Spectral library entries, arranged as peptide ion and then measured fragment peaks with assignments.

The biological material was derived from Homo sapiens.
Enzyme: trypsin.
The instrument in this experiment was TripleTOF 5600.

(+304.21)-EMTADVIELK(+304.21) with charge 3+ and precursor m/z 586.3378
peak 136.077 I=25; peak 141.102 I=12; peak 143.103 I=15; peak 145.104 I=26; peak 147.109 I=15; peak 149.121 I=7; peak 175.118 I=7; peak 188.110 I=7;
peak 197.130 I=7; peak 201.184 I=58; peak 203.183 I=14; peak 205.193 I=12; peak 215.127 I=18; peak 219.193 I=31; peak 221.192 I=14; peak 223.203 I=7;
peak 233.129 I=7; peak 243.130 I=12 [internal IE]; peak 259.101 I=7; peak 305.207 I=11; peak 418.291 I=12; peak 434.254 I=53 [b1]; peak 451.314 I=100 [y1]; peak 549.339 I=7;
peak 564.400 I=40 [y2]; peak 565.287 I=23 [b2]; peak 606.303 I=6; peak 648.340 I=7 [b3-H2O]; peak 665.407 I=7; peak 666.335 I=13 [b3]; peak 675.435 I=9 [y3-H2O]; peak 693.441 I=41 [y3];
peak 737.369 I=11 [b4]; peak 806.520 I=6 [y4]; peak 845.421 I=6; peak 852.411 I=94 [b5]; peak 868.411 I=9; peak 919.444 I=8; peak 951.467 I=55 [b6]; peak 1064.554 I=6 [b7]
Estimated confidence: 99%